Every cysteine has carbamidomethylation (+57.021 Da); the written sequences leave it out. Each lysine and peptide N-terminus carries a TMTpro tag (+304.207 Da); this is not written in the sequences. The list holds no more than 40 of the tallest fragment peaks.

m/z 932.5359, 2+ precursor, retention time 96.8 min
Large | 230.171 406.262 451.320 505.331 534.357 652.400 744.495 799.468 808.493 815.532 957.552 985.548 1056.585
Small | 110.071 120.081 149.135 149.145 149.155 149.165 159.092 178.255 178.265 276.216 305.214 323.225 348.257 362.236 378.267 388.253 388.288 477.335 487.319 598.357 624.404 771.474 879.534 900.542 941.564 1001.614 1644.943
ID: TVFFWAPIM[+15.9949]K, 0.99
Chemical formula: C79[13C]14H140N14[15N]4O19S
Explained intensity: 81%
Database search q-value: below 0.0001
Protein: Mitochondrial pyruvate carrier 2 (Mpc2, Q9D023)
Location: 40-49
Protein's organism: Mus musculus
Precursor neutral mass: 1863.057 Da
Annotated peaks: 744.495 -> y4-CH4SO | 799.468 -> b4 | 652.400 -> b3 | 1056.585 -> b6 | 406.262 -> b1 | 505.331 -> b2 | 985.548 -> b5 | 534.357 -> y2-CH4SO | 451.320 -> y1 | 808.493 -> y4 | 815.532 -> y5-CH4SO | 957.552 -> a5 | 771.474 -> a4 | 305.214 -> whole tag | 900.542 -> parent-CH4SO^2 | 624.404 -> a3 | 120.081 -> immonium F | 1001.614 -> y6-CH4SO | 477.335 -> a2 | 487.319 -> b2-H2O | 378.267 -> a1 | 159.092 -> immonium W | 879.534 -> y5 | 598.357 -> y2

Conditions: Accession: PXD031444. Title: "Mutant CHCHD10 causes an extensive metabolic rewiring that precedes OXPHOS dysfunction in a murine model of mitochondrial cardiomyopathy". Taxonomy: Mus musculus. Experimental condition: material: heart. The protease used was trypsin. Instrument: Orbitrap Fusion Lumos; fragmentation: HCD.